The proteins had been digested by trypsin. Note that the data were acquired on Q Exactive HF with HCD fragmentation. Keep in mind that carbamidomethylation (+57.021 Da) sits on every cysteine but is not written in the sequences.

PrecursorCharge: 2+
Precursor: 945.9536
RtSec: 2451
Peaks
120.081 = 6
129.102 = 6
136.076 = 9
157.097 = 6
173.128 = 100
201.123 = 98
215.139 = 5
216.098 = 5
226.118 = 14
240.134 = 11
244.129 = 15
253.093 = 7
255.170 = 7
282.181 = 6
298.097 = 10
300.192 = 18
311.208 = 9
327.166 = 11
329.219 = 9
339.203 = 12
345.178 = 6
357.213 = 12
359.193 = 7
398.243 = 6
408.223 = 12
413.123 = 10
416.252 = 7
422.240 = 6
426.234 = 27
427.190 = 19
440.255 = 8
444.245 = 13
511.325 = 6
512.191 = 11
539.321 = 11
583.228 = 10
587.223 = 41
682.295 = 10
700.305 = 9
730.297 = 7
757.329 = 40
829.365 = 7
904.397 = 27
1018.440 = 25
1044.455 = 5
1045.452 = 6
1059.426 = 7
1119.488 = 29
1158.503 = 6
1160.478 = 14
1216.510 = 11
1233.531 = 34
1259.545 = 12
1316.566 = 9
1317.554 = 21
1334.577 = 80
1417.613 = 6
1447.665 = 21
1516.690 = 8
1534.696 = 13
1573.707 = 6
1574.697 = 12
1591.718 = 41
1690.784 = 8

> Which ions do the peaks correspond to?
imm F (120.081), y(2)-18 (157.097), a(2) (173.128), b(2) (201.123), int. IT (215.139), int. TN (216.098), int. VGS-18 (226.118), int. VGS (244.129), int. HD (253.093), b(3)-18 (282.181), int. CH (298.097), b(3) (300.192), a(4) (329.219), b(4)-18 (339.203), b(4) (357.213), int. GSIT (359.193), int. CHD (413.123), a(5) (416.252), b(5)-18 (426.234), y(4) (427.190), b(5) (444.245), int. CHDV (512.191), b(6)-18 (539.321), y(5) (587.223), y(6)-18 (682.295), y(6) (700.305), y(7) (757.329), y(8) (904.397), y(9) (1018.440), y(10) (1119.488), y(11)-17 (1216.510), y(11) (1233.531), y(12)-18 (1316.566), y(12)-17 (1317.554), y(12) (1334.577), y(13) (1447.665), y(14)-18 (1516.690), y(14) (1534.696), y(15)-18 (1573.707), y(15)-17 (1574.697), y(15) (1591.718), y(16) (1690.784)

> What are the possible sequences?
#1 SLVGSITNTNFGICHDVG | very high

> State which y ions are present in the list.
y4, y5, y6, y7, y8, y9, y10, y11, y12, y13, y14, y15 and y16.

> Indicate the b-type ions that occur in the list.
b2, b3, b4 and b5.